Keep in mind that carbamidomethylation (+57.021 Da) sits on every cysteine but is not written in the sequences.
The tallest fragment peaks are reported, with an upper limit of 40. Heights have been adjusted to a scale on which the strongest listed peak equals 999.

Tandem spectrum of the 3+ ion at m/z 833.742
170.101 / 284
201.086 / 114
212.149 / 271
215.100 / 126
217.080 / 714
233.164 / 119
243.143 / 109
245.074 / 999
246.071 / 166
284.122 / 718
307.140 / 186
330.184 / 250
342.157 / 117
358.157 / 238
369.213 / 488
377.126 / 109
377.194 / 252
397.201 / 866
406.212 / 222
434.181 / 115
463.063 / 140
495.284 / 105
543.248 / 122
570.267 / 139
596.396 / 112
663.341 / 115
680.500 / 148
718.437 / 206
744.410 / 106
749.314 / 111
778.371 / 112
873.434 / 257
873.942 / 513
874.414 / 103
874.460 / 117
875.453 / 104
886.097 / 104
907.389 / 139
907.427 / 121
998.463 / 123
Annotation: y2 +CK (307.140), y3 +V (406.212), y5 +KE (663.341), y6 +D (778.371), y15(2+) (873.434), b2 +DE (245.074), b3 +L (358.157), a2 (217.080), int(PAD) (284.122), int(LPAD) (397.201), y15(2+) 13C (873.942)
Interpretation: DELPADLPPLAVDFVEDKEVCK
Certainty: 90%
Modifications: only the fixed ones; Chemical formula: C111H175N25O38S; Monoisotopic mass: 2498.2251 Da; Intensity explained: 52%; Bonds covered: 7 of 21; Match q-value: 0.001; Neutral mass: 2498.204 Da; Residues whose order the peaks leave open: D1-E2, P4-L7, P8-E16, K18-E19, C21-K22

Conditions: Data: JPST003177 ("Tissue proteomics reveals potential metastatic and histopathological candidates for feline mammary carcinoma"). Tissue protein extraction and digestion, shotgun LC-MS/MS proteomics. Protease used: trypsin.